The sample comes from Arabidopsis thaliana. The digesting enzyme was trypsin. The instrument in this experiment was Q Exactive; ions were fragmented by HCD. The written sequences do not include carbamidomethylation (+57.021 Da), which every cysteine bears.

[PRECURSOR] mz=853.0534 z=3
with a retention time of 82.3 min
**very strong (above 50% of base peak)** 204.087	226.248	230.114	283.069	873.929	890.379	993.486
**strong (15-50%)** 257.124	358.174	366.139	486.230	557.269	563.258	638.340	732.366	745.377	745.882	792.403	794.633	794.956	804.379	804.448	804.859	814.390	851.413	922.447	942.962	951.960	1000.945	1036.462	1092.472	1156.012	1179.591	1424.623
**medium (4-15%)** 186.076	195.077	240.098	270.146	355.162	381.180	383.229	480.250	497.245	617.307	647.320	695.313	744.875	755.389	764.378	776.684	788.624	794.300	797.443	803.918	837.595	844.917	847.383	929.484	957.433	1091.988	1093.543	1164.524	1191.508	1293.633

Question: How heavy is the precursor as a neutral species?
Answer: 2556.138 Da, i.e. (m/z − 1.00728) × 3.

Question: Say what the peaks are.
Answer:
230.114: b2
358.174: b3
381.180: y3
480.250: y4
486.230: b4
497.245: y9^2+
557.269: b5
617.307: y5
647.320: y12^2+
732.366: y14^2+
764.378: y6
776.684: y22^3+
847.383: precursor-NH3^3+
851.413: y7
873.929: y17^2+
922.447: y8
929.484: y9-CH4SO
951.960: y19-H3PO4^2+
957.433: y18^2+
993.486: y9
1000.945: y19^2+
1036.462: y20^2+
1091.988: y21-NH3^2+
1156.012: y22-NH3^2+
1164.524: y22^2+
1179.591: y11
1293.633: y12

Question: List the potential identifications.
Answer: TQQQASS(+79.97)PGEGLNSVAASFHVM(+15.99)SK - 0.95